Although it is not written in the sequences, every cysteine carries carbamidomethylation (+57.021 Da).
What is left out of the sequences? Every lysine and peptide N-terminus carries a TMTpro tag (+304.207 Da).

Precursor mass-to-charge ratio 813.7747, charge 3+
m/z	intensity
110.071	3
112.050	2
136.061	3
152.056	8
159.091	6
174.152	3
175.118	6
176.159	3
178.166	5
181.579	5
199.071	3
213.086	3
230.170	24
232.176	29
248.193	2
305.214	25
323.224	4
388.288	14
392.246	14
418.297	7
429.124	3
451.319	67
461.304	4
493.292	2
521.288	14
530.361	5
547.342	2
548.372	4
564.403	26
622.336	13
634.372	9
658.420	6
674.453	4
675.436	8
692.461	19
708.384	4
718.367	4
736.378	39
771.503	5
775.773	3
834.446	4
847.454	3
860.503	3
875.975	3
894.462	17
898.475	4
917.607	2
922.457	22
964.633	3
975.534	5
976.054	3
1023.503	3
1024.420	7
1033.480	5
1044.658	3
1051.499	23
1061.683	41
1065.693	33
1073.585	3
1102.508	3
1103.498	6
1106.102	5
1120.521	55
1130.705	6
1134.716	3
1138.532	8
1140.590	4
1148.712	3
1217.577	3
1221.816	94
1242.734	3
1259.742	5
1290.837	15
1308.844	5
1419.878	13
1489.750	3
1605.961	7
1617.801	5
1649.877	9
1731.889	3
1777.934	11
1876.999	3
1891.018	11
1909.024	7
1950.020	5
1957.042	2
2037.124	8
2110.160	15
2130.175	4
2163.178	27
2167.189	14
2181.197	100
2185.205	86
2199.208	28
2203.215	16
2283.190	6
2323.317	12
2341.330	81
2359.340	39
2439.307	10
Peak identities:
y1: 451.319
y2: 564.403
y3: 692.461
y5: 1221.816
b1: 392.246
b2: 521.288
b3: 622.336
b4: 736.378
b5: 922.457
b6: 1051.499
y3-H2O: 674.453
y3-NH3: 675.436
y6-H3PO4: 1290.837
y7-H3PO4: 1419.878
y8-H3PO4: 1605.961
y9-H3PO4^2: 860.503
b4-H2O: 718.367
b6-H2O: 1033.480
b7-H3PO4: 1120.521
b8-H3PO4: 1217.577
b9-H3PO4: 1649.877
b10-H3PO4: 1777.934
b11-H3PO4: 1891.018
a2: 493.292
a4: 708.384
a5: 894.462
a6: 1023.503
parent: 2439.307
int(PKQ): 658.420
int(PKQI): 771.503
imm W: 159.091
tag ion: 305.214
Suggested sequence: SETNWES(ph)PKQIK [confident, 99%]
Intensity explained: 41%; Bond coverage: 10 of 11; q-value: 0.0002; Protein's organism: Mus musculus; Precursor neutral mass: 2438.302 Da

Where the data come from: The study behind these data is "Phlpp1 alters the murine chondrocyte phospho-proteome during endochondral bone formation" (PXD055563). Origin (species): Mus musculus. Sample details: material: chondrocytes; extract: phosphopeptide enriched (Fe-NTA); fraction: 01. Proteins were subjected to digestion with trypsin. Measurements were performed with Orbitrap Fusion Lumos as the instrument.